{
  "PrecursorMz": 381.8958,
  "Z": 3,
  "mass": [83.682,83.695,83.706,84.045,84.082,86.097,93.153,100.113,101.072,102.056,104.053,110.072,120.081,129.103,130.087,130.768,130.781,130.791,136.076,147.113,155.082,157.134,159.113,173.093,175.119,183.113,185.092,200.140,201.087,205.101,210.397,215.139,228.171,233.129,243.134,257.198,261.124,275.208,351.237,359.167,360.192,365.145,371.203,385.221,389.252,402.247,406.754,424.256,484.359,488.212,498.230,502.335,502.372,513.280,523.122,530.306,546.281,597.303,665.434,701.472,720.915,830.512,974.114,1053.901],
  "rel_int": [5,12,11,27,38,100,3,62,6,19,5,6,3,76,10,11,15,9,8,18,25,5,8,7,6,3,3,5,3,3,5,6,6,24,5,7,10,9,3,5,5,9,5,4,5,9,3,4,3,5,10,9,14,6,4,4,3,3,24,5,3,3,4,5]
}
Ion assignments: 147.113 y1, 275.208 y2, 389.252 y3, 502.335 y4, 701.472 y6, 351.237 y6++, 830.512 y7, 201.087 b2, 129.103 y1-H2O, 130.087 y1-NH3, 257.198 y2-H2O, 406.754 y7-H2O++, 102.056 a1, 173.093 a2, 84.045 imm E-H2O, 84.082 imm K-NH3, 86.097 imm L/I
Plausible peptides:
1. EALEAKINKK 99%
Modifications: none
Formula: C50H90N14O16
Calculated mass: 1142.6659 Da
Explained intensity: 46%
Bond coverage: 7 of 9
Residues the ladder does not order: E1-A2, A5-K6

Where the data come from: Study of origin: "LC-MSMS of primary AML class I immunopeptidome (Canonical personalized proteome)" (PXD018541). Material from Homo sapiens was analysed. Experimental condition: material: leukemic blasts; clinical group: acute myeloid leukemia; extract: MHC class I peptides. Measurement was carried out with no protease digestion. Instrument: Q Exactive HF.